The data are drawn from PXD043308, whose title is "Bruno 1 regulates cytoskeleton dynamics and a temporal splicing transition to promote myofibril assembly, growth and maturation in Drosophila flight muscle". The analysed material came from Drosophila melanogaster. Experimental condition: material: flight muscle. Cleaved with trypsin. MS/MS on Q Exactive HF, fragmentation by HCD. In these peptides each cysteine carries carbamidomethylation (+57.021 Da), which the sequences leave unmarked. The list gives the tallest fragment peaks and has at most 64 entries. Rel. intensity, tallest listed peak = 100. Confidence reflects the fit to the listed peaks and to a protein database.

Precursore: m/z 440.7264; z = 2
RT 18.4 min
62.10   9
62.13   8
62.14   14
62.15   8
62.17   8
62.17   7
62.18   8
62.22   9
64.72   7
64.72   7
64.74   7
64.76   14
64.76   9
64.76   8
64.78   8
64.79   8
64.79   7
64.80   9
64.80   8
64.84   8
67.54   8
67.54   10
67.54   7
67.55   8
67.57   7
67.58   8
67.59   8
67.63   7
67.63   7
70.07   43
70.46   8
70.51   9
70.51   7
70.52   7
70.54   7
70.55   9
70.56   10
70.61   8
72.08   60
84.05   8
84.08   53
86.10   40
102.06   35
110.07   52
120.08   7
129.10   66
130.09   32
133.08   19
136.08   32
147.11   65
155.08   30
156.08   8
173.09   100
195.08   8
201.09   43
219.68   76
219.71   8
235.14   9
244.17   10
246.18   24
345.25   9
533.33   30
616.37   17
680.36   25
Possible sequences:
  AEM[+15.9949]STVVK [99%]
Modified residues: oxidation on M3 | Theoretical neutral mass: 879.4372 Da | Precursor mass error: +1.2 ppm | Cleavages seen: 5 of 7 | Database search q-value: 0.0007 | Protein match: ORF (ORF, Q8I7Q1) | Residues: 217-224
Ions assigned: y1 = 147.11, y2 = 246.18, y3 = 345.25, y5 = 533.33, y6 = 680.36, b2 = 201.09, y1-H2O = 129.10, y1-NH3 = 130.09, y6-CH4SO = 616.37, a2 = 173.09, imm(V) = 72.08, imm(E-H2O) = 84.05, imm(K-NH3) = 84.08, imm(E) = 102.06